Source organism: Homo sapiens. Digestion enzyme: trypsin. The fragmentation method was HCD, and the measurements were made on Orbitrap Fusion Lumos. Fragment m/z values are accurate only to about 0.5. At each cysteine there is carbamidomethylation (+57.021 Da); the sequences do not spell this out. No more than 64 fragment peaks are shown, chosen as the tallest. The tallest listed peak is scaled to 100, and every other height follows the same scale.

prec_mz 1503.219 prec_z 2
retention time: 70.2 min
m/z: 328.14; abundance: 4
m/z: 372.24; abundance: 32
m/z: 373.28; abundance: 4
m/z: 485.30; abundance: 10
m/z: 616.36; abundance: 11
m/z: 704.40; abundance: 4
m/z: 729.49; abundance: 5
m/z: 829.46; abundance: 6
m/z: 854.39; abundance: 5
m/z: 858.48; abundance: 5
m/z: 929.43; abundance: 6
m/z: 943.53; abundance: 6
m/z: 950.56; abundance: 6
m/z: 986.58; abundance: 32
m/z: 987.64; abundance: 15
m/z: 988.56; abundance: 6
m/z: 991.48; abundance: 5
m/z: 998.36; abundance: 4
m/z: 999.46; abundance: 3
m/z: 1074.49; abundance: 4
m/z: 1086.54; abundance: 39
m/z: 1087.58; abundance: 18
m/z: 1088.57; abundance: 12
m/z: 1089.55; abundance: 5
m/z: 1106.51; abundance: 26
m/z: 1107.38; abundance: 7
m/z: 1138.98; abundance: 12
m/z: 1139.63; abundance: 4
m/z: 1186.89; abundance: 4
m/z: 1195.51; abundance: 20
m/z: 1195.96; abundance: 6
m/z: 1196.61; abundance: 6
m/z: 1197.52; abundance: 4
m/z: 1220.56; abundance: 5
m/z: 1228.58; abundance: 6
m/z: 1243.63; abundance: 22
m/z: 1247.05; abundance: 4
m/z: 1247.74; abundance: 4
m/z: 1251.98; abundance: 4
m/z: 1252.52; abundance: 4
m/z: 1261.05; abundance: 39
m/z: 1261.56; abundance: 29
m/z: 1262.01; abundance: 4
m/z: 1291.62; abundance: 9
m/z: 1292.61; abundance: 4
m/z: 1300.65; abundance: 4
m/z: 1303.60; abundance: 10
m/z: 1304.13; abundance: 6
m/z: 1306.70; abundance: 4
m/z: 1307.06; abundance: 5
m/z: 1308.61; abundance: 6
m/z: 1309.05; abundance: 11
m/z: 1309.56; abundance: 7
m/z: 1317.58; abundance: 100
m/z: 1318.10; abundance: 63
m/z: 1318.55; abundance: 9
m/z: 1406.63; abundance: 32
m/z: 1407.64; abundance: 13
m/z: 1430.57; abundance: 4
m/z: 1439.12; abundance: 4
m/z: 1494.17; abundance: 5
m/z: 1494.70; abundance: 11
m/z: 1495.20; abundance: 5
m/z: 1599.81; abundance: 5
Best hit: GRGGPPGQFHDNAN[+0.9840]GGQNGTVQEIMIPAGK (prob. 95%)
Monoisotopic mass: 3004.4210 Da
From protein: Far upstream element-binding protein 2 (KHSRP, Q92945)
Organism: Homo sapiens
Measured neutral mass: 3004.423 Da
Peak labels: 328.14 b4 | 372.24 y4 | 373.28 y4 13C | 485.30 y5 | 616.36 y6 | 729.49 y7 | 854.39 b9 | 858.48 y8 | 950.56 y19^2 | 986.58 y9 | 987.64 y9 13C | 991.48 b10 | 1106.51 b11 | 1107.38 b11 13C | 1138.98 b23^2 | 1195.51 b24^2 | 1220.56 b12 | 1243.63 y12 | 1261.05 b25^2 | 1291.62 b13 | 1292.61 b13 13C | 1317.58 b26^2 | 1406.63 b14 | 1407.64 b14 13C | 1494.17 precursor-H2O^2 | 1599.81 y16